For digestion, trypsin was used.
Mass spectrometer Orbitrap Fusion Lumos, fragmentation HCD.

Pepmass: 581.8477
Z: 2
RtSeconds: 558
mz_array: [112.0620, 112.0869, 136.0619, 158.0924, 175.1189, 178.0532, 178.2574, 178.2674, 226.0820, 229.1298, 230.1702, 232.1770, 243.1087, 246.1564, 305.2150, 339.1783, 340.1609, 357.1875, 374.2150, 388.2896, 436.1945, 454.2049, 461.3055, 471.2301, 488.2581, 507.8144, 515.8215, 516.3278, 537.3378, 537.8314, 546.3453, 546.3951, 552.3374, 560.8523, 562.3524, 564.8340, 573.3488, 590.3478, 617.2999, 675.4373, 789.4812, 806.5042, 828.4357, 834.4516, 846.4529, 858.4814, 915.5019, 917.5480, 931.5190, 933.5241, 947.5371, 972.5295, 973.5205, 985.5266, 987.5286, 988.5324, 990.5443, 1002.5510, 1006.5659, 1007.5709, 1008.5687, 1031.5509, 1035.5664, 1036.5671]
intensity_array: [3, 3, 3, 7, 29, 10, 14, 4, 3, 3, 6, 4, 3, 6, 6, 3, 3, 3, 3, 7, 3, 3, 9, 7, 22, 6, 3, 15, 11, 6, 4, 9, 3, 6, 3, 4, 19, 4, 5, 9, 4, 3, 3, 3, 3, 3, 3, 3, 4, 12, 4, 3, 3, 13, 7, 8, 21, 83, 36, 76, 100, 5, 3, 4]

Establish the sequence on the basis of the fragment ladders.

The neutral mass of the precursor (m/z 581.8477, 2+) is 1161.681 Da.

y-ion series, C-terminus onward, starting at 19.018 (water plus a proton):
y1 175.1189: +156.1011 = R
y2 246.1564: +71.0375 = A
y3 374.2150: +128.0586 = Q
y4 488.2581: +114.0431 = N
y5 617.2999: +129.0418 = E
MH+ - last y ion: 545.39 = possibly K(+304.21) + L/I

For the b series, read from the N-terminus and start from a proton (1.007):
b2 546.3951: +545.3878 = possibly K(+304.21) + L/I
b3 675.4373: +129.0422 = E
b4 789.4812: +114.0439 = N
MH+ minus water minus the last b ion: 355.20 = a gap, left open

Together the steps give <545.3878>ENQAR, with each open stretch written as its mass.

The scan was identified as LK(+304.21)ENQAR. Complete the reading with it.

545.3878: LK(+304.21), 545.386 by calculation
Total: 1161.679 Da calculated, 1161.681 Da from the precursor.

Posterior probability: 99%
Peak labels: 175.12: y1; 488.26: y4; 546.40: b2; 675.44: b3; 158.09: y1-NH3; 471.23: y4-NH3; 305.22: intact tag; 246.16: y2; 617.30: y5; 789.48: b4; 374.22: y3; 357.19: y3-NH3; 229.13: y2-NH3; 112.09: imm. R-NH3